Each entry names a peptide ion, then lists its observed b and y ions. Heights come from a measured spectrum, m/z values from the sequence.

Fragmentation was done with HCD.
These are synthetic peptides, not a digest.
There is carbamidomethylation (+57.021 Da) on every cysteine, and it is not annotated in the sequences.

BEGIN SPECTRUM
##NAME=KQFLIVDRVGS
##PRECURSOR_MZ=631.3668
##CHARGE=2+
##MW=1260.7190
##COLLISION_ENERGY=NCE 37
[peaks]
257.16 1700 <b2>
404.23 900 <b3>
418.24 3401 <y4>
533.27 1500 <y5>
632.34 4800 <y6>
745.42 6299 <y7>
844.49 500 <b7>
858.50 5298 <y8>
1005.57 10000 <y9>
1133.63 3301 <y10>
END SPECTRUM

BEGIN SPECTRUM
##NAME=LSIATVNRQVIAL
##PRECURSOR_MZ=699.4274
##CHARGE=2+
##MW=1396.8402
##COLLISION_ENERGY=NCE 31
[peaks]
132.10 2000 <y1>
201.12 3401 <b2>
203.14 5498 <y2>
314.21 1700 <b3>
316.22 1100 <y3>
385.24 1801 <b4>
428.26 600 <b8++>
486.29 200 <b5>
492.29 6802 <b9++>
541.82 4900 <b10++>
585.36 300 <b6>
598.36 500 <b11++>
699.45 2700 <y6>
813.49 3999 <y7>
855.50 1200 <b8>
912.56 2500 <y8>
983.56 3601 <b9>
1013.61 5400 <y9>
1082.63 10000 <b10>
1084.65 5400 <y10>
1195.72 3501 <b11>
1197.73 1100 <y11>
1266.75 800 <b12>
1284.76 700 <y12>
END SPECTRUM

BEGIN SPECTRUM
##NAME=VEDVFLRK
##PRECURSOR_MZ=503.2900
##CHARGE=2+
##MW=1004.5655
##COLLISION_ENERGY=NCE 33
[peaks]
147.11 1899 <y1>
229.12 2700 <b2>
282.19 300 <y4++>
303.21 500 <y2>
331.72 400 <y5++>
344.15 2700 <b3>
389.23 600 <y6++>
416.30 900 <y3>
443.21 200 <b4>
453.76 1300 <y7++>
563.37 4800 <y4>
662.43 3201 <y5>
777.46 10000 <y6>
859.47 200 <b7>
906.50 4900 <y7>
END SPECTRUM

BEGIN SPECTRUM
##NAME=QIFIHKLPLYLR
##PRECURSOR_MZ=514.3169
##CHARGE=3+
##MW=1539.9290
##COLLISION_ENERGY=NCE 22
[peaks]
175.12 339 <y1>
242.15 2203 <b2>
288.20 170 <y2>
331.21 9150 <y5++>
384.23 847 <b6++>
387.75 1356 <y6++>
389.22 339 <b3>
440.77 3220 <b7++>
451.27 1526 <y3>
451.79 2034 <y7++>
489.30 339 <b8++>
520.32 4575 <y8++>
564.35 847 <y4>
576.87 1187 <y9++>
650.40 8306 <y10++>
661.40 10000 <y5>
706.94 678 <y11++>
767.46 339 <b6>
774.49 1356 <y6>
880.54 508 <b7>
902.58 339 <y7>
END SPECTRUM

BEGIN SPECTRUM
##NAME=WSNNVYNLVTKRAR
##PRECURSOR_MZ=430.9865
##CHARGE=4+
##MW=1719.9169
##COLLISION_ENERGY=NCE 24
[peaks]
175.12 200 <y1>
274.12 100 <b2>
316.20 300 <y5++>
319.87 300 <y8+++>
365.74 1700 <y6++>
374.22 800 <y9+++>
388.16 100 <b3>
407.25 200 <y10+++>
422.28 2100 <y7++>
445.26 100 <y11+++>
479.30 10000 <y8++>
483.28 200 <y12+++>
502.20 2500 <b4>
512.29 900 <y13+++>
560.83 9399 <y9++>
601.27 1600 <b5>
667.39 300 <y11++>
END SPECTRUM

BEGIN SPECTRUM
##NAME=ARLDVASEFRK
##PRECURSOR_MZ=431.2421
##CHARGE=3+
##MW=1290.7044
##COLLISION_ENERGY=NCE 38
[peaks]
147.11 1400 <y1>
228.15 600 <b2>
228.63 200 <b4++>
303.21 200 <y2>
333.68 200 <y5++>
341.23 300 <b3>
450.28 1600 <y3>
456.26 10000 <b4>
555.32 2300 <b5>
579.32 800 <y4>
626.36 500 <b6>
666.36 1899 <y5>
737.39 700 <y6>
END SPECTRUM

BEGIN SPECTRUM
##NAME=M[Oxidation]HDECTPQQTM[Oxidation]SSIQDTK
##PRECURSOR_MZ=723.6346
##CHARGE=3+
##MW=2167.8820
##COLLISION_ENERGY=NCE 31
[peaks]
147.11 1100 <y1>
248.16 4099 <y2>
285.10 2000 <b2>
363.19 2300 <y3>
400.13 1300 <b3>
491.25 2600 <y4>
508.18 400 <b8++>
513.74 800 <y9++>
529.17 2700 <b4>
572.21 900 <b9++>
604.33 1200 <y5>
622.74 1000 <b10++>
689.20 2400 <b5>
690.33 3899 <y12++>
691.36 2300 <y6>
778.39 6699 <y7>
790.25 10000 <b6>
925.43 3401 <y8>
1015.36 2600 <b8>
1026.48 5298 <y9>
1143.42 1000 <b9>
1154.54 1700 <y10>
END SPECTRUM

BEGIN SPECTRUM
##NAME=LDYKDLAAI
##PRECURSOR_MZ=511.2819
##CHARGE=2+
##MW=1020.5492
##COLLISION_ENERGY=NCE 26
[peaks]
132.10 10000 <y1>
203.14 6802 <y2>
229.12 3401 <b2>
274.18 300 <y3>
374.70 100 <b6++>
392.18 300 <b3>
410.22 1400 <b7++>
445.73 900 <b8++>
520.28 500 <b4>
630.38 1100 <y6>
635.30 1100 <b5>
748.39 1600 <b6>
793.45 4500 <y7>
819.42 8198 <b7>
890.46 9399 <b8>
908.47 2500 <y8>
END SPECTRUM

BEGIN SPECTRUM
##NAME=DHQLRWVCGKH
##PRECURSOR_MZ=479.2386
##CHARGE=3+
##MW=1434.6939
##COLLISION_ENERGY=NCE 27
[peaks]
156.08 10000 <y1>
253.09 3181 <b2>
381.15 682 <b3>
418.71 454 <b6++>
468.25 454 <b7++>
471.74 682 <y7++>
501.22 454 <y4>
528.28 1136 <y8++>
548.26 454 <b8++>
592.31 3408 <y9++>
640.82 2727 <b10++>
650.34 682 <b5>
935.48 454 <b7>
END SPECTRUM